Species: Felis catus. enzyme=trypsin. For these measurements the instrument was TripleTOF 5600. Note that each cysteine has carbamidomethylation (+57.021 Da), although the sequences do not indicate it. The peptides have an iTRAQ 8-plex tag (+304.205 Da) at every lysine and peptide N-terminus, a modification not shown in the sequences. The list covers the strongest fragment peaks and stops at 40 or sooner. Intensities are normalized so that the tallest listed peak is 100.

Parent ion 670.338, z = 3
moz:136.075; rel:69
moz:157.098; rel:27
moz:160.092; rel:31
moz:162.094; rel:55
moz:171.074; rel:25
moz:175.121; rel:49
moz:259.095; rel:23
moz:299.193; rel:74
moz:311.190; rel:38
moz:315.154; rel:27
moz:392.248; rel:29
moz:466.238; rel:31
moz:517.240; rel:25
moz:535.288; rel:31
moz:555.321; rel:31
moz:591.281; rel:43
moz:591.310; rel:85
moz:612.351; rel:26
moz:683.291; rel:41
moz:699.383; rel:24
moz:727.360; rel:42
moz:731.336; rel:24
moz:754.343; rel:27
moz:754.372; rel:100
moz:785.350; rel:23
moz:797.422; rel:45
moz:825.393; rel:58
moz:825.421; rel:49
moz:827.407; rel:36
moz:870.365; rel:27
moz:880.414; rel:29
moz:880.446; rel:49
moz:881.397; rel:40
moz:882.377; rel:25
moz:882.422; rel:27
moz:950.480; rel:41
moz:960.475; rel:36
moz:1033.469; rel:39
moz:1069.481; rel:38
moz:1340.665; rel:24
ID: SVTNEDVTQEELGGAR 90%
Modifications: only the fixed ones
Formula: C75[13C]7H137N24[15N]O33
Calculated mass: 2008.0016 Da
Matched intensity: 10%
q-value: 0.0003
Source protein: Propionyl-CoA carboxylase beta chain, mitochondrial (PCCB, A0ABI7ZH36)
Taxon: Felis catus
Peak assignments:
mz,ion
175.12,y1
392.25,b1
950.48,b6
960.48,y9